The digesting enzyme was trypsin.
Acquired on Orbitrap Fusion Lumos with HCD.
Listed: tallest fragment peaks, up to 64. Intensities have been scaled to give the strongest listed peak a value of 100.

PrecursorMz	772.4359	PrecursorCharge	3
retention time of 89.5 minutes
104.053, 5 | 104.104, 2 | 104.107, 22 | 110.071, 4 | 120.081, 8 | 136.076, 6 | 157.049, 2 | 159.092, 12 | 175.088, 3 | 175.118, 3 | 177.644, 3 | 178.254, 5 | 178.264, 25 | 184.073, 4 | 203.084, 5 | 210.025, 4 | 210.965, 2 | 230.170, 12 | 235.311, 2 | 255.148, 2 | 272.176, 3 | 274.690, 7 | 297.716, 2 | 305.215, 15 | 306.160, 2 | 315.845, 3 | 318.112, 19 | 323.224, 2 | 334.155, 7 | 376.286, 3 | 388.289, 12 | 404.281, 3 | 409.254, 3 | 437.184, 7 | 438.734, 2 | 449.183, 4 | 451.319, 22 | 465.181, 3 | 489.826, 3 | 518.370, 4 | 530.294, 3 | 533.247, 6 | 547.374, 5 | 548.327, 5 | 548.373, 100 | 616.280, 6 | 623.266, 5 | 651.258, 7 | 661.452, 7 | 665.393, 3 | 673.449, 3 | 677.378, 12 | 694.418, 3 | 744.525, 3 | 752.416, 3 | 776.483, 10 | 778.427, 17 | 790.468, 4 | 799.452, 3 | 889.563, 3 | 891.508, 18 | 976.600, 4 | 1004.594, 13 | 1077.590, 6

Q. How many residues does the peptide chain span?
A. 14 residues.

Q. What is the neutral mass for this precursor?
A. 2314.286 Da, calculated as (m/z − 1.00728) × 3.

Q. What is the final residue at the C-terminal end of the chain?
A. Lysine, K.

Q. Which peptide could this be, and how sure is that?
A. {"MADFWLTEK[+304.2071]DLIPK[+304.2071]": "99%"}

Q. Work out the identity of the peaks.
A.
104.053,imm. M
120.081,imm. F
159.092,imm. W
175.088,a(2)
203.084,b(2)
274.690,y(2)(2+)
305.215,intact tag
306.160,FW-28 internal
318.112,b(3)
334.155,FW internal
437.184,a(4)
449.183,DFW internal
451.319,y(1)
465.181,b(4)
548.373,y(2)
623.266,a(5)
651.258,b(5)
661.452,y(3)
677.378,EK[+304.2071]D internal
776.483,y(8)(2+)
778.427,TEK[+304.2071]D internal
889.563,y(5)

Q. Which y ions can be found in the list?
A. y1, y2, y3, y5 and y8.